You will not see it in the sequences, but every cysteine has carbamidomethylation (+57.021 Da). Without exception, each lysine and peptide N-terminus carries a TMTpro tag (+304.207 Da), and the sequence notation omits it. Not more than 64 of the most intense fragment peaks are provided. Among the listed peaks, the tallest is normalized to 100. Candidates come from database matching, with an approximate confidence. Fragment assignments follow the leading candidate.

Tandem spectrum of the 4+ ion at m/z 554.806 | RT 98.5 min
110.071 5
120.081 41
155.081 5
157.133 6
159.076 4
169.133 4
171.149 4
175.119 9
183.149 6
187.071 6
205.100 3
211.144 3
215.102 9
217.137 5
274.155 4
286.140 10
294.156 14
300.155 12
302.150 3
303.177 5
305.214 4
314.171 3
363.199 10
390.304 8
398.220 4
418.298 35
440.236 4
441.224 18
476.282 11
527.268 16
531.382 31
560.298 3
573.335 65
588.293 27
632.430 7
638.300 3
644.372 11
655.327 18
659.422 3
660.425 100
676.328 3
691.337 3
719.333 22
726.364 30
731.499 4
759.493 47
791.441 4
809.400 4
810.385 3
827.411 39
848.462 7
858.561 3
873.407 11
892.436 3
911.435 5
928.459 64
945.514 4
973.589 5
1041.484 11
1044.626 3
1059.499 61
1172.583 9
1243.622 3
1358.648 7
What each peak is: b3 (660.425) | y8 (928.459) | y9 (1059.499) | b4 (759.493) | y7 (827.411) | b1 (418.298) | b2 (531.382) | y6 (726.364) | y5 (655.327) | y4 (527.268) | int. DAI (300.155) | y9-H2O (1041.484) | int. VDA (286.140) | int. VD (215.102) | y1 (175.119) | y10 (1172.583) | a1 (390.304) | y12 (1358.648) | a3 (632.430) | int. DA (187.071) | y2 (303.177) | y8-NH3 (911.435) | immonium H (110.071) | b6 (973.589) | a4 (731.499) | y3 (440.236) | cleaved tag (305.214) | int. DA-CO (159.076) | y7-H2O (809.400) | y7-NH3 (810.385) | y11 (1243.622) | int. VVD (314.171) | y5-NH3 (638.300) | b5 (858.561) | b7 (1044.626)
Candidate: IIEVVDAIMTTAQSHQR
Confidence: 0.99
Competing matches: -
Modified residues: only the fixed ones
Chemical formula: C89[13C]7H163N25[15N]2O30S
Calculated monoisotopic mass: 2215.1955 Da
Intensity explained: 66%
Protein: ATP-dependent 6-phosphofructokinase, platelet type (Pfkp, P47860)
Residues: 194-210
Precursor neutral mass: 2215.195 Da
Residues whose order the peaks leave open: none

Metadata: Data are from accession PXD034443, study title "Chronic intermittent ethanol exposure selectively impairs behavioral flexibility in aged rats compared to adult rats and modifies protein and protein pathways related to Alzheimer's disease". Source organism: Rattus norvegicus. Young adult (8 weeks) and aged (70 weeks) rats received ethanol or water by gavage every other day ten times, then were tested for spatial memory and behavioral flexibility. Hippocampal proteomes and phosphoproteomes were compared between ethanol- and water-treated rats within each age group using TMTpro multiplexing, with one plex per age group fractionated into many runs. Experimental condition: material: hippocampus; time: young adult (8 weeks old at start); tmt mix: ethanol gavage and water gavage rats; fraction: 22. The protein sample was treated with trypsin for digestion. These spectra were measured on Q Exactive HF.